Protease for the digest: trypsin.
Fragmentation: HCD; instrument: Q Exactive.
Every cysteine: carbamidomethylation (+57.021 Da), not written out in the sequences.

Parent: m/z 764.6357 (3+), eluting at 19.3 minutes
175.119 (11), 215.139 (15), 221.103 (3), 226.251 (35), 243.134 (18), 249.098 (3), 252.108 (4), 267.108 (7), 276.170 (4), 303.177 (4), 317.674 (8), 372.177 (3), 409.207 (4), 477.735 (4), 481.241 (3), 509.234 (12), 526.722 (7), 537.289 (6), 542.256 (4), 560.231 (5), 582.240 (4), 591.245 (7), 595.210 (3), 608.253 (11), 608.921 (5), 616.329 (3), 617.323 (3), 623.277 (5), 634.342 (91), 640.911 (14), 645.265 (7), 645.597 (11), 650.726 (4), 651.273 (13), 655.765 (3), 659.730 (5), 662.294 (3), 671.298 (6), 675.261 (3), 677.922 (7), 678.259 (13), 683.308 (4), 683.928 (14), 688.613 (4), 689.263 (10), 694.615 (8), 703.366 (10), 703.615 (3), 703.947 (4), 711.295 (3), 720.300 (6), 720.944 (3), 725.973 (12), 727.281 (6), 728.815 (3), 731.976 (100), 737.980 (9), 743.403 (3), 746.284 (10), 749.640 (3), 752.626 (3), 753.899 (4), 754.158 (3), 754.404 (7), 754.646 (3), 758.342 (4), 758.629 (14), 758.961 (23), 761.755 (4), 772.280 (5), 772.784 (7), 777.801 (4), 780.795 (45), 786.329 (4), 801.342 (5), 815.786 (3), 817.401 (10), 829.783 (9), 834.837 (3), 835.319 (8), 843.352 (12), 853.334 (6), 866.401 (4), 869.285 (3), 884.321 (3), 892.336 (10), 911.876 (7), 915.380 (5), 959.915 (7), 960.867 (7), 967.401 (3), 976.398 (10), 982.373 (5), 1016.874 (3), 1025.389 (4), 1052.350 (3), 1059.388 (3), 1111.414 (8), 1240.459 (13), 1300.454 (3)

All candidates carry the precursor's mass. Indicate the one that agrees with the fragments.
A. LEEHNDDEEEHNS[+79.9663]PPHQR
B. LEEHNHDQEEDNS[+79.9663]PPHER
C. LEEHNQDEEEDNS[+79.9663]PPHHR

Best fit: A
Ion types: b and y; matched: 27 for A, 10 for B and 10 for C.

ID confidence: 99%
What each peak is:
- y1, 175.119
- y2, 303.177
- y4, 537.289
- y5, 634.342
- y5(2+), 317.674
- y6, 801.342
- y7, 915.380
- y8(2+), 526.722
- y9(2+), 591.245
- y10(2+), 655.765
- y12(2+), 777.801
- y13(2+), 835.319
- y14(2+), 892.336
- y15(2+), 960.867
- y15(3+), 640.911
- y16(2+), 1025.389
- y16(3+), 683.928
- b2, 243.134
- b3, 372.177
- b4, 509.234
- b5, 623.277
- b7, 853.334
- b8, 982.373
- b9, 1111.414
- b10, 1240.459
- b11(2+), 689.263
- b12(2+), 746.284
- b13(2+), 829.783
- b17(2+), 1059.388
- y6-H3PO4, 703.366
- y7-H3PO4, 817.401
- y7-H3PO4(2+), 409.207
- y8-H3PO4(2+), 477.735
- y9-H3PO4(2+), 542.256
- y9-H2O(2+), 582.240
- y11-H3PO4(2+), 671.298
- y12-H3PO4(2+), 728.815
- y13-H3PO4(2+), 786.329
- y14-H3PO4(2+), 843.352
- y15-H3PO4(2+), 911.876
- y16-H3PO4(2+), 976.398
- y16-NH3(2+), 1016.874
- b13-H3PO4(2+), 780.795
- a2, 215.139
- a4, 481.241
- prec-H3PO4(3+), 731.976
- prec-H2O(3+), 758.629
- prec-NH3(3+), 758.961
- EH-H2O internal, 249.098
- HN internal, 252.108
- EH internal, 267.108